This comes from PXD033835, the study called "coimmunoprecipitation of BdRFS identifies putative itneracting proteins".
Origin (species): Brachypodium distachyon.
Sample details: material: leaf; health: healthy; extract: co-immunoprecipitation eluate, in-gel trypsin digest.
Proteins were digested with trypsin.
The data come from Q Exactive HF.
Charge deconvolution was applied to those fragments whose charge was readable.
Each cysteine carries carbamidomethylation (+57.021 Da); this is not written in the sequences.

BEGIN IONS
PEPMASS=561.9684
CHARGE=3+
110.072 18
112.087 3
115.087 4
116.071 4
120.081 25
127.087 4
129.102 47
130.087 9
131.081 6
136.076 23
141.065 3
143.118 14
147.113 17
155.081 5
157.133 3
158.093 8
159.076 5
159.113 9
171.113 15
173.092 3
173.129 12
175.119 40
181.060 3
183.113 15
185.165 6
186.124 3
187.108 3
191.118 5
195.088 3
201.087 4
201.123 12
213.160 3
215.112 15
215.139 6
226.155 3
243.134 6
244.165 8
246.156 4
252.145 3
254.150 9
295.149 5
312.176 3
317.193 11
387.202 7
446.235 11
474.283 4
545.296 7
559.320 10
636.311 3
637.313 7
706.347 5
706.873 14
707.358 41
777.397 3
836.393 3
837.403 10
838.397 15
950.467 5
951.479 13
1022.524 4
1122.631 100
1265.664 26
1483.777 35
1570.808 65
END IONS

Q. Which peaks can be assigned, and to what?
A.
mz,ion
1570.81,y14+
175.12,y1+
1483.78,y13+
1265.66,y11+
120.08,F immonium
110.07,H immonium
183.11,b2-H2O+
706.87,y12++
201.12,b2+
173.13,a2+
446.24,y4+
317.19,y3+
559.32,y5+
254.15,b3-H2O+
244.17,a3+
158.09,y1-NH3+
215.14,internal-IE-CO
243.13,internal-IE
131.08,internal-SA-CO
159.08,internal-SA
246.16,y2+
201.09,internal-EA
173.09,internal-EA-CO
112.09,R-NH3 immonium
141.07,internal-SA-H2O
195.09,internal-GH
777.40,y14-NH3++

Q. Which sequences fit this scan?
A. ISAFGHRENIIEAAR
Confidence: 99%

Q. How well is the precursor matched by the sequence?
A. Computed m/z 561.9690, giving -1.1 ppm error.

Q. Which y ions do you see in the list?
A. y1, y2, y3, y4, y5, y11, y12, y13 and y14.